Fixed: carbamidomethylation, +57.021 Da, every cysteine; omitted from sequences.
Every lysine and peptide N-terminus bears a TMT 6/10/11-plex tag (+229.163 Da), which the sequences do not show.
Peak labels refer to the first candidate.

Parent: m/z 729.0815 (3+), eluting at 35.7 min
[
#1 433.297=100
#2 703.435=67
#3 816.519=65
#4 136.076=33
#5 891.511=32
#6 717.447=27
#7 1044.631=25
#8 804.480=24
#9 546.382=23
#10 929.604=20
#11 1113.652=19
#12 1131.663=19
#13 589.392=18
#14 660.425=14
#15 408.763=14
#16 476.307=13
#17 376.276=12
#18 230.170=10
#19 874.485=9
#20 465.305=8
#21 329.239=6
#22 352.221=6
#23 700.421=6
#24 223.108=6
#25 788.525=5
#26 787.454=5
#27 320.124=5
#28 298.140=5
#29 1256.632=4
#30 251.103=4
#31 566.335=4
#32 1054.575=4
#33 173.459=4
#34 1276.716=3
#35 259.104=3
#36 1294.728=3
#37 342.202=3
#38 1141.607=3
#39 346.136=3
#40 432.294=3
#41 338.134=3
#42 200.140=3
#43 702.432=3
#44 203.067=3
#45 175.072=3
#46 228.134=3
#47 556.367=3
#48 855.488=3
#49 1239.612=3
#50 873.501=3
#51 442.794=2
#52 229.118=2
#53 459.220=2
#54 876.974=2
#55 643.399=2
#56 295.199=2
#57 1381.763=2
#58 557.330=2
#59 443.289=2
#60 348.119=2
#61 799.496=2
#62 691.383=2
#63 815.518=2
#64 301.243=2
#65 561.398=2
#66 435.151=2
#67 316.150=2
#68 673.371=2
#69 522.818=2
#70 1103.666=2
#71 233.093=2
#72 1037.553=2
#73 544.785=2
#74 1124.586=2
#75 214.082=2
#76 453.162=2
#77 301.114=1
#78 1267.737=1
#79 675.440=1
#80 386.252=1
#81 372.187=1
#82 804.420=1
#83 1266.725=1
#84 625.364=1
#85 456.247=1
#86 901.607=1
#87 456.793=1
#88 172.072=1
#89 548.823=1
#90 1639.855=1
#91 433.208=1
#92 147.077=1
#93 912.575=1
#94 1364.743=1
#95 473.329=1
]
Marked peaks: y1 376.276, y2 433.297, y3 546.382, y4 660.425, y5 717.447, y6 804.480, y7 891.511, y8 1054.575, y9 1141.607, y10 1256.632, b1 329.239, b2 476.307, b3 589.392, b4 703.435, b5 816.519, b6 929.604, b7 1044.631, b8 1131.663, b9 1294.728, b10 1381.763, b13 1639.855, y4-NH3 643.399, y5-NH3 700.421, y6-NH3 787.454, y7-H2O 873.501, y7-NH3 874.485, y8-NH3 1037.553, y9-NH3 1124.586, y10-NH3 1239.612, b5-NH3 799.496, b6-NH3 912.575, b8-H2O 1113.652, b9-H2O 1276.716, b10-NH3 1364.743, a1 301.243, a3 561.398, a4 675.440, a5 788.525, a6 901.607, a8 1103.666, a9 1266.725, internal SS-CO 147.077, internal GN 172.072, internal SS 175.072, internal IN-CO 200.140, internal DS 203.067, internal SY-CO 223.108, internal IN 228.134, internal LD 229.118, internal SY-H2O 233.093, internal SY 251.103, internal SGN 259.104, internal LDS-H2O 298.140, internal LDS 316.150, internal SYS-H2O 320.124, internal SYS 338.134, internal LLD 342.202, internal SSGN 346.136, internal SGNI 372.187, internal DSYS 453.162, internal NLLD 456.247, imm. Y 136.076, tag ion 230.170, a9 13C 1267.737
Candidates, best first:
- VFINLLDSYSSGNIGK (near certain)
PTMs: only the fixed ones | Elemental formula: C94[13C]8H163N21[15N]2O29 | Calculated mass: 2184.2196 Da | Precursor mass error: +1.4 ppm | Intensity explained: 89% | Bonds covered: 15 of 15 | Protein match: Adenylate kinase 7 (AK7, Q96M32) | Protein positions: 20-35 | Residues whose order the peaks leave open: none

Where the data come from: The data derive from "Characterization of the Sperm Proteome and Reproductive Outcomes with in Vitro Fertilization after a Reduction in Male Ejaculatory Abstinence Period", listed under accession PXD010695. The sample originates from Homo sapiens. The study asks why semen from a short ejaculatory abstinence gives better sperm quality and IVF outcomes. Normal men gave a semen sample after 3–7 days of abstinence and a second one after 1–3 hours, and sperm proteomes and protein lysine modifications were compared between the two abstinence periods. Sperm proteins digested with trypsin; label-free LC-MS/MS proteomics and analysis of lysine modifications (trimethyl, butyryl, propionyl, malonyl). Sample conditions: material: sperm from semen; clinical group: normal. Peptides were produced with trypsin as the protease. How were the spectra acquired? On Orbitrap Fusion, using HCD.